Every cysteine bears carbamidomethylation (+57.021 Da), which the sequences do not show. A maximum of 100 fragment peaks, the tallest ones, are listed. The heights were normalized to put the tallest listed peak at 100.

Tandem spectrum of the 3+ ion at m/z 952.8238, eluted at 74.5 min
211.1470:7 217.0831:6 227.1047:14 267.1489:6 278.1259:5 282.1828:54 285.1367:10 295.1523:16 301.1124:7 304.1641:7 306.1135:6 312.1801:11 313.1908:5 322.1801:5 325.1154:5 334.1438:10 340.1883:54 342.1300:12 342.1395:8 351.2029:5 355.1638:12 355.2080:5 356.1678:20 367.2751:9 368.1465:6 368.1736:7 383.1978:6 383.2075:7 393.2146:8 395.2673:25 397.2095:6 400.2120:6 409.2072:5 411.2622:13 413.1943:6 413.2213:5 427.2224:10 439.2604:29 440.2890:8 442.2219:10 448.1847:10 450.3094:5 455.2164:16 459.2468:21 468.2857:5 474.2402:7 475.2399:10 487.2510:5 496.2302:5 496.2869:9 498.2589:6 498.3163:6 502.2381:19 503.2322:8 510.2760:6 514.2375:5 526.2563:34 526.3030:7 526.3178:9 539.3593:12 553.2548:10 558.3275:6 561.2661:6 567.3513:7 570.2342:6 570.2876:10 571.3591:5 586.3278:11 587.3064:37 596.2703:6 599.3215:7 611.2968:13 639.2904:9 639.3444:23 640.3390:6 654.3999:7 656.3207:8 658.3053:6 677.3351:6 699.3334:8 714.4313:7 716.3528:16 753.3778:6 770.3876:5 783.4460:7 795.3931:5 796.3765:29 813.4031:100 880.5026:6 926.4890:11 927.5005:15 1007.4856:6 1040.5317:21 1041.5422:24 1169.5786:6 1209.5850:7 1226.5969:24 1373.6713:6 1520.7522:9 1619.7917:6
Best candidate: DEPLAIMKPEIVFFGENLPEQFHR - secure, 99%
Precursor mass error: +6.3 ppm
Measured neutral mass: 2855.450 Da
Residues the ladder does not order: D1-P3, K8-P9, E10-I11, H23-R24
Marked peaks: 813.40 = y6, 282.18 = int. PLA, 340.19 = int. EPL, 587.31 = y4, 526.26 = b5, 439.26 = int. PEIV, 796.38 = y6-NH3, 395.27 = int. PLAI, 1041.54 = y8 13C, 1226.60 = y10, 639.34 = b6, 459.25 = y3, 1040.53 = y8, 716.35 = y5, 455.22 = b4, 295.15 = y2-NH3, 342.13 = b3, 355.16 = int. PEQ, 586.33 = int. PEIVF, 926.49 = y7, 312.18 = y2, 334.14 = int. FGE, 570.29 = y4-NH3, 448.18 = int. FGEN, 442.22 = y3-NH3, 427.22 = a4, 1520.75 = y12, 639.29 = int. PEQFH, 699.33 = y5-NH3, 1209.59 = y10-NH3, 654.40 = int. PLAIMK, 1169.58 = y9, 413.19 = int. QFH, 498.26 = b9²⁺, 217.08 = a2, 1373.67 = y11, 1619.79 = y13, 770.39 = b7, 795.39 = y6-H2O, 322.18 = int. EPL-H2O, 468.29 = int. KPEI

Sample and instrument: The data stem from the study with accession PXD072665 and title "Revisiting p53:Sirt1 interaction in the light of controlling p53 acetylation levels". The specimen is from Homo sapiens. The study examines how the deacetylase Sirt1 binds and deacetylates the tumor suppressor p53, using recombinant proteins expressed in E. coli. Acetylated and non-acetylated p53 variants (monomeric, dimeric, tetrameric) were incubated with Sirt1 and analysed by native MS, time-resolved deacetylation LC-MS and DSBU cross-linking MS. Recombinant proteins cross-linked with DSBU (50-fold excess, 4 °C, 60 min) or incubated with NAD+; digested with trypsin/AspN or ArgC; nano-LC C18 120 min gradient; timsTOF Pro DDA-PASEF. Conditions of this sample: material: recombinant Sirt1; treatment: DSBU cross-linking; extract: AspN and trypsin digest. Digestion: trypsin.